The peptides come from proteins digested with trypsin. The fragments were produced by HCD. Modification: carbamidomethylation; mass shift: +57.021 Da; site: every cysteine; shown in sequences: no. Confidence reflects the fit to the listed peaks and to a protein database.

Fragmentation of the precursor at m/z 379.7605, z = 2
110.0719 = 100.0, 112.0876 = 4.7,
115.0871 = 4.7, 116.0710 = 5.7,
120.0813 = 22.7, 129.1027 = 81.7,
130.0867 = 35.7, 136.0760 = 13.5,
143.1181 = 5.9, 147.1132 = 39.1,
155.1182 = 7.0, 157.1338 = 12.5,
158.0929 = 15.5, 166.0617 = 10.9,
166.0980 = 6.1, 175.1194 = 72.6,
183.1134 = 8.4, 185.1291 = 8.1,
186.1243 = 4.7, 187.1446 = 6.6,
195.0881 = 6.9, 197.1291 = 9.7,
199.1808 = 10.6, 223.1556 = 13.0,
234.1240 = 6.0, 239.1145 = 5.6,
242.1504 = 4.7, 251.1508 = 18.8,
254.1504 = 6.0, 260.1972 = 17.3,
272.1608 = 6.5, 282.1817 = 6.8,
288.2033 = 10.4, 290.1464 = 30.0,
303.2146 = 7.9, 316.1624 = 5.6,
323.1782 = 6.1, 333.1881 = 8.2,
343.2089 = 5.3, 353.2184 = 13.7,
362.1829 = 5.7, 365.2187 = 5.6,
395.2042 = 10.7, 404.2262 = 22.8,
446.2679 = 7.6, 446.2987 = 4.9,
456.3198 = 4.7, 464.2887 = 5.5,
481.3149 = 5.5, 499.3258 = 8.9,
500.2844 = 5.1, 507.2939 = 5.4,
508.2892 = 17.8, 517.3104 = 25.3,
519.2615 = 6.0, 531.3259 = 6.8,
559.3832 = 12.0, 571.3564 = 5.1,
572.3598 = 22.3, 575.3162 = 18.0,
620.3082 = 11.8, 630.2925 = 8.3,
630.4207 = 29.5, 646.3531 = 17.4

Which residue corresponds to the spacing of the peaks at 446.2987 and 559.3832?
Difference 113.0845, in line with leucine or isoleucine (L/I) (residue mass 113.0841).

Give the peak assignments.
147.1132 is y1, 260.1972 is y2, 446.2987 is y4, 559.3832 is y5, 630.4207 is y6, 499.3258 is b5, 129.1027 is y1-H2O, 130.0867 is y1-NH3, 183.1134 is b2-NH3, 481.3149 is b5-H2O

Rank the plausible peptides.
* KALSVLK - 0.99

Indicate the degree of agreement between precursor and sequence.
The calculated value is m/z 379.7604, and the resulting error is +0.4 ppm.

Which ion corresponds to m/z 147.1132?
m/z 147.1132 corresponds to y1, i.e. the last residue (K), charge 1+.

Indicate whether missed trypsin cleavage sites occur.
It contains 1, located after K1.